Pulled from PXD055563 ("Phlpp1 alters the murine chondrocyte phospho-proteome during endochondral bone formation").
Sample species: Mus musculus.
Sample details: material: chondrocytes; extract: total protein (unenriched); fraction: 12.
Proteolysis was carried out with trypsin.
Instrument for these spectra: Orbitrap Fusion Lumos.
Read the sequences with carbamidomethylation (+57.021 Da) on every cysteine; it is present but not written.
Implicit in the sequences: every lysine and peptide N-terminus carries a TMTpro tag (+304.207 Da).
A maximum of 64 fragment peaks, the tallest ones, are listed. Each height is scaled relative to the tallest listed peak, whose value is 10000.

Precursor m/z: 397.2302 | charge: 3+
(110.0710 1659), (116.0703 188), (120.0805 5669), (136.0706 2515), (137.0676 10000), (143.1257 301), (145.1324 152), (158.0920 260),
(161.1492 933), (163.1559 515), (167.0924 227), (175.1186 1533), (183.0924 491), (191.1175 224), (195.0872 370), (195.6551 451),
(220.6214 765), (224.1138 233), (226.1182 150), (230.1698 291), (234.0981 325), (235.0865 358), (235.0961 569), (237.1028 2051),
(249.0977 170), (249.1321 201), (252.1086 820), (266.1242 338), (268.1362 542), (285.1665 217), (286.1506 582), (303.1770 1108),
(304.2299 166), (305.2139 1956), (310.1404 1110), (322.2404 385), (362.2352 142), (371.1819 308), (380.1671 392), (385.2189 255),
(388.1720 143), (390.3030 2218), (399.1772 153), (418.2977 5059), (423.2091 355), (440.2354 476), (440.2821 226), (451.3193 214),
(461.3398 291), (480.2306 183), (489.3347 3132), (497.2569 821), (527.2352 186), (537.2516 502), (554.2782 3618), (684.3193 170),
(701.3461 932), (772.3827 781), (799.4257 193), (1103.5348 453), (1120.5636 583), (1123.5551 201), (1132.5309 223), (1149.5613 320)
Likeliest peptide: IAFGGHQR, secure
PTMs: only the fixed ones
Calculated mass: 1188.6688 Da
Mass error: -0.1 ppm
Protein match: Structural maintenance of chromosomes protein 1A (Smc1a, Q9CU62)
Protein positions: 628-635
Neutral mass: 1188.669 Da
Order not shown by the fragments: none
Explained peaks: 110.0710: imm. H, 120.0805: imm. F, 158.0920: y1-NH3, 167.0924: GH-CO internal, 175.1186: y1, 195.0872: GH internal, 220.6214: y3²⁺, 249.1321: y4²⁺, 252.1086: GGH internal, 266.1242: HQ internal, 285.1665: y2-H2O, 286.1506: y2-NH3, 303.1770: y2, 305.2139: cleaved tag, 380.1671: GGHQ internal, 390.3030: a1, 399.1772: FGGH internal, 418.2977: b1, 423.2091: y3-NH3, 440.2354: y3, 461.3398: a2, 480.2306: y4-NH3, 489.3347: b2, 497.2569: y4, 537.2516: y5-NH3, 554.2782: y5, 684.3193: y6-NH3, 701.3461: y6, 772.3827: y7